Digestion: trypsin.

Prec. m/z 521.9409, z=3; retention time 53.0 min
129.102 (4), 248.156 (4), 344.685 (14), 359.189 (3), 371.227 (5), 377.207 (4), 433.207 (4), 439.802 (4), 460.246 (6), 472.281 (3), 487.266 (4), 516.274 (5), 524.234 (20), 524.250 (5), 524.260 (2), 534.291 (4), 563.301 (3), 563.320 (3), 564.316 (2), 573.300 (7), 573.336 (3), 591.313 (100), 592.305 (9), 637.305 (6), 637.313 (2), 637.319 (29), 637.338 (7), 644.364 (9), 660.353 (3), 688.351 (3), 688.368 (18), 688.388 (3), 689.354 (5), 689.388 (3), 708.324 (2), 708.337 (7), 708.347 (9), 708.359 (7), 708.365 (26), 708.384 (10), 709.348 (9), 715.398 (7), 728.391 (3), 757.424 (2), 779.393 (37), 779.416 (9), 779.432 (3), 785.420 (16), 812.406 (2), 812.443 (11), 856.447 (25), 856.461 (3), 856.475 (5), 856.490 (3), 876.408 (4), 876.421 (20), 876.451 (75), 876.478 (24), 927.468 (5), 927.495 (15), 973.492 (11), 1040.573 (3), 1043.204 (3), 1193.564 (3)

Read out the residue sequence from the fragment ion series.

A precursor at m/z 521.9409 with charge 3+ means a neutral mass of 1562.801 Da.

Reading from the C-terminal end, the y series starts at water plus a proton (19.018):
y2 248.156: +229.138 = a gap consistent with K + T
y3 377.207: +129.051 = E
y4 524.234: +147.027 = M(+15.99)
y5 637.319: +113.085 = L/I
y6 708.359: +71.040 = A
y7 779.393: +71.034 = A
y8 876.451: +97.058 = P
y9 973.492: +97.041 = P
y11 1193.564: +220.072 = a gap consistent with G + Y
From the last y ion to the whole peptide (MH+): 370.24 = residues not identified by this step

b ions read from the N-terminal end; the starting point is a proton (1.007):
b? 371.227: +370.220 = residues not identified by this step
b? 534.291: +163.064 = Y
b? 591.313: +57.022 = G
b? 688.368: +97.055 = P
b? 785.420: +97.052 = P
b? 856.461: +71.041 = A
b? 927.495: +71.034 = A
b? 1040.573: +113.078 = L/I

These steps get as far as [gap 370.220]YGPPAALM[Oxidation]E[gap 229.138], leaving the gaps open. L = Leu or Ile.

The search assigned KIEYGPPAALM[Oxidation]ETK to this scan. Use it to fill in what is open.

Gap 370.220 -> KIE (370.222)
Gap 229.138 -> TK (229.143)
Total: 1562.801 Da calculated, 1562.801 Da from the precursor.

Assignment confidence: 99%
Peak assignments: y1-H2O+ at 129.102, y2+ at 248.156, b6++ at 344.685, y3-H2O+ at 359.189, b3+ at 371.227, y3+ at 377.207, precursor-NH3+++ at 516.274, y4+ at 524.234, b4+ at 534.291, a5+ at 563.320, b5-H2O+ at 573.300, b5+ at 591.313, y5+ at 637.319, y6-CH4SO+ at 644.364, b6+ at 688.368, y6+ at 708.359, b13++ at 709.348, y7-CH4SO+ at 715.398, a7+ at 757.424, y7+ at 779.393, b7+ at 785.420, y8-CH4SO+ at 812.443, b8+ at 856.461, y8+ at 876.451, b9+ at 927.495, y9+ at 973.492, b10+ at 1040.573, y11+ at 1193.564